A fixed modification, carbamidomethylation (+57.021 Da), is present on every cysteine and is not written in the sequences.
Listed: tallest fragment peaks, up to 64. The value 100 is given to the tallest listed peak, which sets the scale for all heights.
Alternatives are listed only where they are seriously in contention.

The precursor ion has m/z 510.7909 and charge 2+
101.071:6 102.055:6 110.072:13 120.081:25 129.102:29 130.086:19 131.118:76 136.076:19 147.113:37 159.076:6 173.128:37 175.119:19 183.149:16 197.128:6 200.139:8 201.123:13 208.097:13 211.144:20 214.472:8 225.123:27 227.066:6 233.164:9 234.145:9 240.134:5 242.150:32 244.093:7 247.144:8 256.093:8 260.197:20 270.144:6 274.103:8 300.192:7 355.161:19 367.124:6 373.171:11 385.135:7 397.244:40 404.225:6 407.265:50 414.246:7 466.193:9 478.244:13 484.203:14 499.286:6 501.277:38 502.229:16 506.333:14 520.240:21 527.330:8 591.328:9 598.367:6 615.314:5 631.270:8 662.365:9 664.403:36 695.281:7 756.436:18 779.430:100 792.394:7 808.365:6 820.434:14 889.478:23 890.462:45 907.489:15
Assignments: 101.071 (imm. Q), 120.081 (imm. F), 129.102 (y1-H2O), 130.086 (y1-NH3), 147.113 (y1), 225.123 (b2-NH3), 242.150 (b2), 256.093 (int DGT-H2O), 260.197 (y2), 274.103 (int DGT), 373.171 (int DGTV), 407.265 (y3), 506.333 (y4), 664.403 (y6), 779.430 (y7), 889.478 (y8-H2O), 890.462 (y8-NH3), 907.489 (y8)
Proposed sequence: LQDGTVFIK
Est. probability: 0.70
Competing matches: LQDGTVFLK (confidence 0.30)

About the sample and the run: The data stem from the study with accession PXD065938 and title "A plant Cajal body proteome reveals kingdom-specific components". Sample source (organism): Nicotiana benthamiana. The sample was digested using trypsin. The peak lists were processed by MaxQuant, which moves fragments of known charge to their 1+ m/z.